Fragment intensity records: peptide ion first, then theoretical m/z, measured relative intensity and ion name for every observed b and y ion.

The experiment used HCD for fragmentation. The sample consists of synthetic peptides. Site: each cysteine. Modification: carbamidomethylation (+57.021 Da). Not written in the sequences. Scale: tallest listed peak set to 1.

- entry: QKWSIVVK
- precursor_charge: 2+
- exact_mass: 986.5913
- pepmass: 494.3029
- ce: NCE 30
m/e,RelativeIntensity,ion
147.11,0.590,y1
246.18,0.450,y2
257.16,0.030,b2
345.25,0.230,y3
430.27,0.090,y7++
443.24,0.030,b3
458.33,0.090,y4
545.37,0.400,y5
643.36,0.010,b5
731.45,1.000,y6
742.42,0.030,b6
841.49,0.020,b7
859.54,0.050,y7
//

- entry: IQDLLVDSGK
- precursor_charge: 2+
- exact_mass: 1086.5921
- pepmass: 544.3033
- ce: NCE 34
m/e,RelativeIntensity,ion
147.11,0.050,y1
204.13,0.080,y2
242.15,0.300,b2
291.17,0.440,y3
357.18,0.300,b3
406.19,0.450,y4
470.26,0.080,b4
487.76,0.020,y9++
505.26,0.420,y5
618.35,0.360,y6
731.43,0.250,y7
846.46,1.000,y8
974.52,0.200,y9
//

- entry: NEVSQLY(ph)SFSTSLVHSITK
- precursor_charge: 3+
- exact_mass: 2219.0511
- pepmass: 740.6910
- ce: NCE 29
m/e,RelativeIntensity,ion
147.11,0.100,y1
244.09,0.910,b2
248.16,0.160,y2
343.16,0.520,b3
430.19,0.090,b4
448.28,0.160,y4
585.34,0.280,y5
610.34,0.050,y11++
653.85,0.100,y12++
684.40,0.140,y6
775.37,0.260,y13++
797.49,0.100,y7
831.91,0.460,y14++
884.52,0.230,y8
895.94,0.100,y15++
939.46,1.000,y16++
985.57,0.100,y9
988.99,0.470,y17++
1053.51,0.040,y18++
1072.60,0.210,y10
1219.67,0.040,y11
1549.73,0.100,y13
//